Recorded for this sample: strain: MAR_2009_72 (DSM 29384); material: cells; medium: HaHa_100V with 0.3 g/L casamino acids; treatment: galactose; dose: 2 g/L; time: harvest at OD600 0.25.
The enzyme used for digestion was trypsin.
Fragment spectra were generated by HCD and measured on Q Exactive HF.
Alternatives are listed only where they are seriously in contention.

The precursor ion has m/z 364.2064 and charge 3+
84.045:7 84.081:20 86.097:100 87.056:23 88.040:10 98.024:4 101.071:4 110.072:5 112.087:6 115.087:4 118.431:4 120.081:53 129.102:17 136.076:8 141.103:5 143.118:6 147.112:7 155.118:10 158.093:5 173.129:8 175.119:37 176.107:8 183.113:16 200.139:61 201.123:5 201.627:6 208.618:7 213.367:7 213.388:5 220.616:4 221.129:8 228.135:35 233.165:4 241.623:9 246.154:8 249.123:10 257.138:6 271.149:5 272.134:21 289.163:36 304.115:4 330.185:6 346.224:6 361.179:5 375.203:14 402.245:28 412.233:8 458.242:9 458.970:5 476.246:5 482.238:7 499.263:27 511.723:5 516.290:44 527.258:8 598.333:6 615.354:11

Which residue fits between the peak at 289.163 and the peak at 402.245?
Observed 113.082, residue mass 113.084, matched to leucine or isoleucine (L/I).

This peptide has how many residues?
9 residues in total.

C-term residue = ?
Arginine (R).

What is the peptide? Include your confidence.
NIFTVNINR
Chance of being right: 99%

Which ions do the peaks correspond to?
  175.119 y1
  289.163 y2
  402.245 y3
  201.627 y3++
  516.290 y4
  615.354 y5
  228.135 b2
  375.203 b3
  476.246 b4
  158.093 y1-NH3
  272.134 y2-NH3
  499.263 y4-NH3
  598.333 y5-NH3
  458.242 b4-H2O
  87.056 a1
  200.139 a2
  173.129 int. TV-CO
  183.113 int. TV-H2O
  201.123 int. TV
  221.129 int. FT-CO
  249.123 int. FT
  86.097 imm(L/I)
  112.087 imm(R-NH3)
  120.081 imm(F)

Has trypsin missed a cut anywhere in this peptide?
The peptide contains none.

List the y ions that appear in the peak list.
y1, y2, y3, y4 and y5.

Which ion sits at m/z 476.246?
At m/z 476.246: b4, corresponding to the first 4 residues (NIFT), charge 1+.

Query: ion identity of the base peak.
m/z: 86.097 | Ion: imm(L/I) | Description: the immonium ion of leucine or isoleucine